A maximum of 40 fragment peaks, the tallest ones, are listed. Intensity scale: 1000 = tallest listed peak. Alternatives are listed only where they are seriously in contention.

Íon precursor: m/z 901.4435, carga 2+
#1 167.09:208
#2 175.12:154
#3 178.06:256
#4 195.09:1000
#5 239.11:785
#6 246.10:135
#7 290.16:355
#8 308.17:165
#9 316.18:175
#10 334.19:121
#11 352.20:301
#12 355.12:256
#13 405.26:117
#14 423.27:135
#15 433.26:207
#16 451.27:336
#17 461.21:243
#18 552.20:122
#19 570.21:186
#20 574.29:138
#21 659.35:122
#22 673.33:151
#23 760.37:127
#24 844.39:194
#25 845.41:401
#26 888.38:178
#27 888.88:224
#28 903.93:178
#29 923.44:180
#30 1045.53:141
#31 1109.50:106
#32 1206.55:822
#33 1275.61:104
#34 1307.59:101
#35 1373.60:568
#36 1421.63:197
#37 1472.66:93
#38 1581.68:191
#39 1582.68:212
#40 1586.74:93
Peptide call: AAVGPMTESLGEGQGQAAK, probability 0.85
Modified residues: none
Calculated mass: 1800.8676 Da
Intensity explained: 10%
Bond coverage: 5 of 18
Protein match: Apolipoprotein A-II (apoa2, A0A1S3N7Q2)
Protein positions: 53-71
Taxon: Salmo salar
Measured neutral mass: 1800.872 Da
Residues the ladder does not order: A1-M6, T7-E8, G11-E12, G13-K19
Fragment matches:
* 659.35 = y7
* 844.39 = b9
* 845.41 = y9
* 1045.53 = y11
* 1275.61 = y13

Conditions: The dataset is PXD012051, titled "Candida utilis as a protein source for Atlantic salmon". The sample analysed here came from Salmo salar. The sample: material: blood plasma. Proteolysis: trypsin. Run on Q Exactive.